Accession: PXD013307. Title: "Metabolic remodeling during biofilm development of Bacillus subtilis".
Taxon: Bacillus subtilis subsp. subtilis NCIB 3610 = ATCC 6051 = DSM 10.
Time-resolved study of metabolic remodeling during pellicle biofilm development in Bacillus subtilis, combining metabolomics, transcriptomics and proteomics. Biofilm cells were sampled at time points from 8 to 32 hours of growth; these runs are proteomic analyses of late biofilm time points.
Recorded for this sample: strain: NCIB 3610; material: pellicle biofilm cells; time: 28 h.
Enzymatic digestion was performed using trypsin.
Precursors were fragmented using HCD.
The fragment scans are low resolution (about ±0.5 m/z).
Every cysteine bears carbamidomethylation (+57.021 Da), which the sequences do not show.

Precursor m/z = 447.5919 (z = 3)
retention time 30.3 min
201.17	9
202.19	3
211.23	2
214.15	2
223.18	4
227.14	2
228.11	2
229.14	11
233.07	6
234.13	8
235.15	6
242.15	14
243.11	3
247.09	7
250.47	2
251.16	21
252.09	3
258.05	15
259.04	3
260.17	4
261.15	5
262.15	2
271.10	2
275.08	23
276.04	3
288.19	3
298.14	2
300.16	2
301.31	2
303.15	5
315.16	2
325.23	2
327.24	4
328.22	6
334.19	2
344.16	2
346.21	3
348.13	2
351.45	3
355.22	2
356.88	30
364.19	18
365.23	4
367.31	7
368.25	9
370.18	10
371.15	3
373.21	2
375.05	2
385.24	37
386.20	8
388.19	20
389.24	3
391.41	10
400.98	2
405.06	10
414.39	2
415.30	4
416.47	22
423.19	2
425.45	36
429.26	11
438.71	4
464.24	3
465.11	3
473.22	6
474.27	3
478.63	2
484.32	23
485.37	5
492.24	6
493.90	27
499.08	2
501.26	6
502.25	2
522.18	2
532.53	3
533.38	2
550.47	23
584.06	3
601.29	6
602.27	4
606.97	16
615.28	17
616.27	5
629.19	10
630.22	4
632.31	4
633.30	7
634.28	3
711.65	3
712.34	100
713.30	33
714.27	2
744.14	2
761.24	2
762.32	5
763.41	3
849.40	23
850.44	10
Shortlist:
#1 GAILHHPMVPIR	confident, 99%
Modified residues: none
Elemental formula: C61H101N19O13S
Theoretical neutral mass: 1339.7547 Da
Precursor error: -0.6 ppm
Explained intensity: 57%
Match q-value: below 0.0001
Precursor neutral mass: 1339.754 Da
Fragment ions: b3 (242.15); y2 (288.19); y6^2 (356.88); b7^2 (364.19); y3-17 (368.25); y3 (385.24); y3+i (386.20); y10^3 (405.06); y7^2 (425.45); b8^2 (429.26); y4 (484.32); y4+i (485.37); b5 (492.24); y8^2 (493.90); y9^2 (550.47); y10^2 (606.97); y5 (615.28); y5+i (616.27); b6 (629.19); b6+i (630.22); y6 (712.34); y6+i (713.30); y7 (849.40); y7+i (850.44)